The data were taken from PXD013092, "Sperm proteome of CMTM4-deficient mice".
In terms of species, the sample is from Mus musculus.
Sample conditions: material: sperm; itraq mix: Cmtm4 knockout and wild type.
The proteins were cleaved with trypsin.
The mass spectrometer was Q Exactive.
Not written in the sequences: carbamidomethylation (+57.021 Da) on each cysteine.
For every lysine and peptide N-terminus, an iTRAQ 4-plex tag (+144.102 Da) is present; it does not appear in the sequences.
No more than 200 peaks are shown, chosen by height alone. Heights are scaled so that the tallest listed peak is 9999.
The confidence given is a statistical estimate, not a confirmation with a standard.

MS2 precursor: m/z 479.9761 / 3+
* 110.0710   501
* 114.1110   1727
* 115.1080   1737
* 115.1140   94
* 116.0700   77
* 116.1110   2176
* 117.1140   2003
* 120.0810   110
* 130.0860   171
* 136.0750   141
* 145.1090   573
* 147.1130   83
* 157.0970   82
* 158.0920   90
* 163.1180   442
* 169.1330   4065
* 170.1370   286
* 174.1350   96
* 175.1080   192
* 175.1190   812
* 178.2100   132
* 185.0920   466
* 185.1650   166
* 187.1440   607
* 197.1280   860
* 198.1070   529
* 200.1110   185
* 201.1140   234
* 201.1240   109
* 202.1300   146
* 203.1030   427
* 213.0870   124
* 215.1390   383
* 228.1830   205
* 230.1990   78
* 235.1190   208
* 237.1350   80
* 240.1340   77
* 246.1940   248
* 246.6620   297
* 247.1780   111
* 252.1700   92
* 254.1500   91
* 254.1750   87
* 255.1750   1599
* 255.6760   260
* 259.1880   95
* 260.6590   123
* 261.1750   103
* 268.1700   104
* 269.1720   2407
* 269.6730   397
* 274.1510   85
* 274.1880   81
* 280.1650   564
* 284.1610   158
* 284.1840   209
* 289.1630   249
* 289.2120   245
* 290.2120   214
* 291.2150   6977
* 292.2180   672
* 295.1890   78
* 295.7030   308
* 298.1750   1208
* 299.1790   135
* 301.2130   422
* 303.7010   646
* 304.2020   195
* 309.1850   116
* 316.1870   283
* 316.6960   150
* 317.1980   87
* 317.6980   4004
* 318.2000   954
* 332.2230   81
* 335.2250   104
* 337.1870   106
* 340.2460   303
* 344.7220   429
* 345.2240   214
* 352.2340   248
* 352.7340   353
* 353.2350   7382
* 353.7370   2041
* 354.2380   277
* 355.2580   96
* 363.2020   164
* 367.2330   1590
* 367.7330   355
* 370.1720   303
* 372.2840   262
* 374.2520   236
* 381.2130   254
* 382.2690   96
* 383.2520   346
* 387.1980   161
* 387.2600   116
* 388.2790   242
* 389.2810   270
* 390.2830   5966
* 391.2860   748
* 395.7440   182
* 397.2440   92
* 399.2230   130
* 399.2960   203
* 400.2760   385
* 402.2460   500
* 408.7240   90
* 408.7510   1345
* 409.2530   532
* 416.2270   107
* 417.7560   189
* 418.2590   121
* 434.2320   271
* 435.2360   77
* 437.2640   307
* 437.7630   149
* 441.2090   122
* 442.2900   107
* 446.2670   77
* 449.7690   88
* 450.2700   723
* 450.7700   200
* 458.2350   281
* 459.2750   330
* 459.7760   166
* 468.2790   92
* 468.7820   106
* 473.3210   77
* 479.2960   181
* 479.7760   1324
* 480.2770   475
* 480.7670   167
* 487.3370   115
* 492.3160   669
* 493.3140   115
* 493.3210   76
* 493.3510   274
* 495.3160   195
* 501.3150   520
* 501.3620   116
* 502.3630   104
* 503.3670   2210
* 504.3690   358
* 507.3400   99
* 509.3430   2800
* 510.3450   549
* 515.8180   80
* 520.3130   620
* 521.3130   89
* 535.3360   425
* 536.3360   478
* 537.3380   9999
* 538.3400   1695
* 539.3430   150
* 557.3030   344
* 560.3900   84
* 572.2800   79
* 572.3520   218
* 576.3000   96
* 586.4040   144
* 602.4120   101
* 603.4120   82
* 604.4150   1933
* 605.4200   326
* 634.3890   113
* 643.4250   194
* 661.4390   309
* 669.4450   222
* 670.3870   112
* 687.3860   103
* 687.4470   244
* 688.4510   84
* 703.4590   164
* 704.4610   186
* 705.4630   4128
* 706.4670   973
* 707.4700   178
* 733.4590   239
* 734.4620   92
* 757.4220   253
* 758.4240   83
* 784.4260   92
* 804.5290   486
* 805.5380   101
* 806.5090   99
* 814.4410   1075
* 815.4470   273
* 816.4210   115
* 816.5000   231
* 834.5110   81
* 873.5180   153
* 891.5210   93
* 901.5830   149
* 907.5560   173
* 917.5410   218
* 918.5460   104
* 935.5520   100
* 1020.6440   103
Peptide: RVHPVTTLVK [very high, 99%]
Modified residues: only the fixed ones
Formula: C60[13C]6H116N18[15N]2O15
Error: -0.4 ppm
Matched intensity: 77%
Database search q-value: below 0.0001
Protein's organism: Mus musculus
Measured neutral mass: 1436.906 Da
Annotated peaks:
291.22,y1
390.28,y2
503.37,y3
604.42,y4
705.46,y5
353.24,y5²⁺
804.53,y6
901.58,y7
301.21,b1
400.28,b2
537.34,b3
269.17,b3²⁺
634.39,b4
317.70,b4²⁺
733.46,b5
367.23,b5²⁺
834.51,b6
417.76,b6²⁺
935.55,b7
468.28,b7²⁺
274.19,y1-NH3
586.40,y4-H2O
687.45,y5-H2O
344.72,y5-NH3²⁺
442.29,y7-H2O²⁺
382.27,b2-H2O
383.25,b2-NH3
520.31,b3-NH3
260.66,b3-NH3²⁺
309.19,b4-NH3²⁺
816.50,b6-H2O
408.75,b6-H2O²⁺
917.54,b7-H2O
459.28,b7-H2O²⁺
515.82,b8-H2O²⁺
372.28,a2
509.34,a3
806.51,a6
907.56,a7
169.13,int. PV-CO
175.11,int. TT-CO
185.09,int. TT-H2O
187.14,int. TL-CO
197.13,int. PV
201.12,int. VT
203.10,int. TT
215.14,int. TL
235.12,int. HP
237.14,int. VH
280.17,int. PVT-H2O
298.18,int. PVT
316.19,int. TTL
399.22,int. PVTT
435.24,int. HPVT
110.07,immonium H
145.11,whole tag
114.11,tag reporter
115.11,tag reporter
115.11,tag reporter
116.11,tag reporter
117.11,tag reporter
170.14,int. PV-CO 13C
269.67,b3²⁺ 13C
292.22,y1 13C
299.18,int. PVT 13C
318.20,b4²⁺ 13C
345.22,y5-NH3²⁺ 13C
353.74,y5²⁺ 13C
354.24,y5²⁺ 13C2
367.73,b5²⁺ 13C
391.29,y2 13C
409.25,b6-H2O²⁺ 13C
418.26,b6²⁺ 13C
459.78,b7-H2O²⁺ 13C
468.78,b7²⁺ 13C
504.37,y3 13C
510.35,a3 13C
521.31,b3-NH3 13C
538.34,b3 13C
539.34,b3 13C2
605.42,y4 13C
688.45,y5-H2O 13C
706.47,y5 13C
707.47,y5 13C2
734.46,b5 13C
805.54,y6 13C
918.55,b7-H2O 13C